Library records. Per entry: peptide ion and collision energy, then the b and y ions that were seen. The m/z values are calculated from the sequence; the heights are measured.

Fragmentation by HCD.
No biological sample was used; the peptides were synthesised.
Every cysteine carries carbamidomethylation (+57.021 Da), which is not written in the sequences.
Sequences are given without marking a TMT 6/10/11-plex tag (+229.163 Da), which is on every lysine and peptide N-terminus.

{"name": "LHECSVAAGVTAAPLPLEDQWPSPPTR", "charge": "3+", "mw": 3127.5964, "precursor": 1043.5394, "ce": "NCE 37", "peak_list": [[513.766, 999, "b(7)^2"], [577.795, 749, "b(9)^2"], [478.247, 490, "b(6)^2"], [549.284, 480, "b(8)^2"], [654.357, 430, "y(6)"], [428.713, 420, "b(5)^2"], [968.495, 310, "y(8)"], [1632.838, 260, "y(14)"], [470.272, 250, "y(4)"], [1422.701, 220, "y(12)"], [1026.524, 200, "b(7)"], [385.197, 170, "b(4)^2"], [955.487, 170, "b(6)"], [1154.583, 160, "b(9)"], [856.418, 150, "b(5)"], [609.356, 120, "b(3)"], [769.386, 120, "b(4)"], [175.119, 110, "y(1)"], [480.313, 110, "b(2)"], [840.436, 110, "y(7)"], [1097.561, 110, "b(8)"], [1083.522, 100, "y(9)"], [343.254, 90, "b(1)"], [627.329, 80, "b(10)^2"], [677.853, 60, "b(11)^2"], [1212.564, 60, "y(10)"], [1253.651, 60, "b(10)"], [711.854, 50, "y(12)^2"], [557.304, 40, "y(5)"], [938.484, 40, "y(17)^2"], [305.182, 30, "b(3)^2"], [713.372, 30, "b(12)^2"], [1354.699, 30, "b(11)"], [1425.736, 30, "b(12)"], [1496.773, 30, "b(13)"], [1703.875, 30, "y(15)"]]}

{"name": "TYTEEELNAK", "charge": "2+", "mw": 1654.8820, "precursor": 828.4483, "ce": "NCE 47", "peak_list": [[331.218, 999, "b(1)"], [376.276, 450, "y(1)"], [494.281, 360, "b(2)"], [447.313, 270, "y(2)"], [724.371, 270, "b(4)"], [595.329, 230, "b(3)"], [853.414, 230, "b(5)"], [561.356, 160, "y(3)"], [982.457, 160, "b(6)"], [674.440, 60, "y(4)"], [803.482, 20, "y(5)"], [1095.541, 20, "b(7)"], [1209.584, 20, "b(8)"], [932.525, 10, "y(6)"]]}

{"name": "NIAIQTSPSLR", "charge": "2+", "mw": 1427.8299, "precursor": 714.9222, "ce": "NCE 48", "peak_list": [[344.213, 999, "b(1)"], [528.334, 779, "b(3)"], [175.119, 559, "y(1)"], [457.297, 509, "b(2)"], [641.418, 250, "b(4)"], [472.288, 170, "y(4)"], [280.164, 120, "y(5)^2"], [288.203, 90, "y(2)"], [769.477, 90, "b(5)"], [559.320, 80, "y(5)"], [972.547, 50, "y(9)"], [660.367, 40, "y(6)"], [788.426, 40, "y(7)"], [901.510, 30, "y(8)"], [375.235, 20, "y(3)"], [870.525, 20, "b(6)"], [1085.631, 20, "y(10)"]]}